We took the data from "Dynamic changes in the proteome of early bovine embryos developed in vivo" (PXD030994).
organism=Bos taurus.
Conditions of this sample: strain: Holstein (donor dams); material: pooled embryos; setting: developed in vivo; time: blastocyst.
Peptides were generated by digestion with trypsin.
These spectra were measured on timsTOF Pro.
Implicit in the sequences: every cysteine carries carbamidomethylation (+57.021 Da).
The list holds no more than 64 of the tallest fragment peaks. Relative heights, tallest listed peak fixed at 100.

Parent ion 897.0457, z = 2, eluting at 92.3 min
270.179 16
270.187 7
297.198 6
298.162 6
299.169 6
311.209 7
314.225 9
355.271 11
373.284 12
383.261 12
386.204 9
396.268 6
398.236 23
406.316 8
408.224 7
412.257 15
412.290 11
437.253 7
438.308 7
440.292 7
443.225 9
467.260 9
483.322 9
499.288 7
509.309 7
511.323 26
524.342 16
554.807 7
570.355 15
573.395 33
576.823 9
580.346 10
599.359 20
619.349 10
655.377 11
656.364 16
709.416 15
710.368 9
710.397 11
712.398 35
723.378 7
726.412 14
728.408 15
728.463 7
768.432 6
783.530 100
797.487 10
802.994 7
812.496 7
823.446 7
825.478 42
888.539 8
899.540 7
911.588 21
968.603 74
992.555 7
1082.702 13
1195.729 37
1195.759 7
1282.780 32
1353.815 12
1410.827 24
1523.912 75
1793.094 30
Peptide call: VAVLGASGGIGQPLSLLLK - 0.99
Modifications: none | Molecular formula: C82H145N21O23 | Cleavages seen: 12 of 18 | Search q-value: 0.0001 | From protein: Malate dehydrogenase, mitochondrial (MDH2, Q32LG3) | Observed mass: 1792.077 Da
Peaks accounted for: 373.284 y3, 573.395 y5, 783.530 y7, 911.588 y8, 968.603 y9, 1195.729 y12, 1282.780 y13, 1353.815 y14, 1410.827 y15, 1523.912 y16, 270.179 b3, 383.261 b4, 440.292 b5, 511.323 b6, 655.377 b8, 712.398 b9, 825.478 b10, 355.271 y3-18, 802.994 y17-18^2+, 580.346 b7-18, 992.555 b12-18, 412.290 a5, 797.487 a10, 888.539 prec-17^2+, 1793.094 prec, 299.169 internal IGQ, 524.342 internal PLSLL